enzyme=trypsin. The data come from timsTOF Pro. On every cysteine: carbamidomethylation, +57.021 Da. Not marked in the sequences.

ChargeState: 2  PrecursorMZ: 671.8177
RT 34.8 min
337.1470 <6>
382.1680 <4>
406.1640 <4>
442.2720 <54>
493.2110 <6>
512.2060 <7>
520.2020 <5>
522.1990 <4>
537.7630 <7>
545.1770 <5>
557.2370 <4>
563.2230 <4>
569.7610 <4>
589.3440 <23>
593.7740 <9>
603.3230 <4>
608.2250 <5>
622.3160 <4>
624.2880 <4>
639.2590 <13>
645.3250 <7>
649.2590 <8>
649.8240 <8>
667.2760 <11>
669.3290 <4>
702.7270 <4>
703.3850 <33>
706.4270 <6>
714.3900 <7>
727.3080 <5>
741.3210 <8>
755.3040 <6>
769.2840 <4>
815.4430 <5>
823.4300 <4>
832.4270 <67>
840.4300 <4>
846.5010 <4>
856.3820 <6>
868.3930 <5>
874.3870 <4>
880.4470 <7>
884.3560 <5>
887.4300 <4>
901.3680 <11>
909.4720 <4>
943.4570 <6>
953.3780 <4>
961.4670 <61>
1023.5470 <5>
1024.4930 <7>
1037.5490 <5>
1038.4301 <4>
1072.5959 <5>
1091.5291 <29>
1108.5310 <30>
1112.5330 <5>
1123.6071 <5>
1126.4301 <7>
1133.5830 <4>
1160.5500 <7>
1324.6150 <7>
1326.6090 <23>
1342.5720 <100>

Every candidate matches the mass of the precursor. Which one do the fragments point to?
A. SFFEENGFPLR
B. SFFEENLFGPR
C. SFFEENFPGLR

Option: C; peptide: SFFEENFPGLR.

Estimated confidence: very strong, 99%
Peak annotations: y4 = 442.27, y5 = 589.34, y6 = 703.39, y7 = 832.43, y8 = 961.47, y9 = 1108.53, b7 = 901.37, y8-H2O = 943.46, b4-H2O = 493.21, internal FEEN = 520.20